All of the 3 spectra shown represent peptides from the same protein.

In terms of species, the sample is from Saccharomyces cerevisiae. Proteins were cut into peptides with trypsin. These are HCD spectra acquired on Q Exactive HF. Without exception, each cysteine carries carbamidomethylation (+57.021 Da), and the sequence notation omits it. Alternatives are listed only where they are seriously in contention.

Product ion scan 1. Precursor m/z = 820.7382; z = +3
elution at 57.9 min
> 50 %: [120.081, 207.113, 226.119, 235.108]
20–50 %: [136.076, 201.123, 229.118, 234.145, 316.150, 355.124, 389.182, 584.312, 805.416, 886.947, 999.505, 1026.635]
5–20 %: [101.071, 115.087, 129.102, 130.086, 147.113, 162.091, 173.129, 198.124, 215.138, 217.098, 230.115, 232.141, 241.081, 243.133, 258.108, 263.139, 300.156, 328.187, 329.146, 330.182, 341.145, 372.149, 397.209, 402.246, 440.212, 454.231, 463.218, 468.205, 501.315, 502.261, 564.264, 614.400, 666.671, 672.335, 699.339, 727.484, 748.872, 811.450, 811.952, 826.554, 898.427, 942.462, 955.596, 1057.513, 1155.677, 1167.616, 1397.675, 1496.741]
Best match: FSLDPQYLVDDLRPEFAGYSK
Probability: 99%
Alternative assignments: none
Fragment matches: 101.071 is immonium Q, 120.081 is immonium F, 129.102 is y(1)-H2O, 130.086 is y(1)-NH3, 136.076 is immonium Y, 147.113 is y(1), 173.129 is internal-SL-CO, 198.124 is internal-PQ-CO, 201.123 is internal-SL, 207.113 is a(2), 217.098 is b(2)-H2O, 226.119 is internal-PQ, 229.118 is internal-LD, 234.145 is y(2), 235.108 is b(2), 263.139 is y(5)++, 316.150 is internal-SLD, 328.187 is internal-LVD, 330.182 is b(3)-H2O, 341.145 is internal-DPQ, 389.182 is internal-PQY, 397.209 is y(3), 454.231 is y(4), 463.218 is b(4), 584.312 is y(10)++, 672.335 is y(6), 699.339 is y(12)++, 748.872 is y(13)++, 805.416 is y(14)++, 886.947 is y(15)++, 898.427 is y(8), 942.462 is y(16)-NH3++, 999.505 is y(17)++, 1167.616 is y(10), 1397.675 is y(12), 1496.741 is y(13)

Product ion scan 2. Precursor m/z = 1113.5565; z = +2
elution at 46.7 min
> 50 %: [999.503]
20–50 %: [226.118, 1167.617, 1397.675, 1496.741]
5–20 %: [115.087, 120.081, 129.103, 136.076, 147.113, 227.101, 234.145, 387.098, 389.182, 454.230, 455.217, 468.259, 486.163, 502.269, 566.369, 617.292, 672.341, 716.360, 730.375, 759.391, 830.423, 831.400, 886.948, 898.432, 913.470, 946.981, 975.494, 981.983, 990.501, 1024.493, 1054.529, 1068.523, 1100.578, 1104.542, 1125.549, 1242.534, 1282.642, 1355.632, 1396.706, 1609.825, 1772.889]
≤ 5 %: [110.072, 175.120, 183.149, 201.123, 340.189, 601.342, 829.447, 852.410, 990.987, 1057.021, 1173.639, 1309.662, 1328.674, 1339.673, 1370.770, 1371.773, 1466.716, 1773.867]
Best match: LDPQYLVDDLRPEFAGYSK
Probability: 99%
Alternative assignments: none
Fragment matches: 120.081 is immonium F, 129.103 is y(1)-H2O, 136.076 is immonium Y, 147.113 is y(1), 201.123 is a(2), 226.118 is internal-PQ, 227.101 is internal-PE, 234.145 is y(2), 389.182 is internal-PQY, 454.230 is b(4), 502.269 is internal-PQYL, 617.292 is b(5), 672.341 is y(6), 716.360 is internal-PQYLVD, 730.375 is b(6), 829.447 is b(7), 886.948 is b(15)++, 898.432 is y(8), 990.501 is y(17)-H2O++, 990.987 is y(17)-NH3++, 999.503 is y(17)++, 1054.529 is y(9), 1057.021 is y(18)++, 1167.617 is y(10), 1282.642 is y(11), 1397.675 is y(12), 1496.741 is y(13), 1609.825 is y(14), 1772.889 is b(15)

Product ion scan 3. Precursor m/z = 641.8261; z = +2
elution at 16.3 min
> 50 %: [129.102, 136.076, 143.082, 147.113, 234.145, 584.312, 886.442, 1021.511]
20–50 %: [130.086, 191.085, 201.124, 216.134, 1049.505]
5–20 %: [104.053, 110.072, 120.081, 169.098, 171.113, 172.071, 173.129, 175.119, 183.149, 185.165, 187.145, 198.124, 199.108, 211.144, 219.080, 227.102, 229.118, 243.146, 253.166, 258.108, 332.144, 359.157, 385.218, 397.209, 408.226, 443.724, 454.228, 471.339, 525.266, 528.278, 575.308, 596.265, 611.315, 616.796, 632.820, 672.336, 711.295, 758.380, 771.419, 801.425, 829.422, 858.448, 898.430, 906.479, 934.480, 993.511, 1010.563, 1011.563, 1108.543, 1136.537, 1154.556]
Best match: DLRPEFAGYSK
Probability: 99%
Alternative assignments: none
Fragment matches: 120.081 is immonium F, 129.102 is y(1)-H2O, 130.086 is y(1)-NH3, 136.076 is immonium Y, 147.113 is y(1), 199.108 is internal-PE-CO, 201.124 is a(2), 216.134 is y(2)-H2O, 227.102 is internal-PE, 229.118 is b(2), 234.145 is y(2), 385.218 is b(3), 397.209 is y(3), 443.724 is b(8)++, 454.228 is y(4), 525.266 is y(5), 575.308 is y(10)-H2O++, 584.312 is y(10)++, 611.315 is b(5), 632.820 is parent-H2O++, 672.336 is y(6), 758.380 is b(6), 801.425 is a(7), 829.422 is b(7), 858.448 is a(8), 886.442 is b(8), 898.430 is y(8), 1021.511 is a(9), 1049.505 is b(9), 1108.543 is a(10), 1136.537 is b(10)

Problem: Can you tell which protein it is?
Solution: Small ribosomal subunit protein RACK1 (ASC1, P38011).

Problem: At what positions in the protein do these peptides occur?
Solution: FSLDPQYLVDDLRPEFAGYSK (263-283), LDPQYLVDDLRPEFAGYSK (265-283), DLRPEFAGYSK (273-283).

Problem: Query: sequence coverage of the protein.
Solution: The peptides include 21 of the 319 residues of the protein (7%).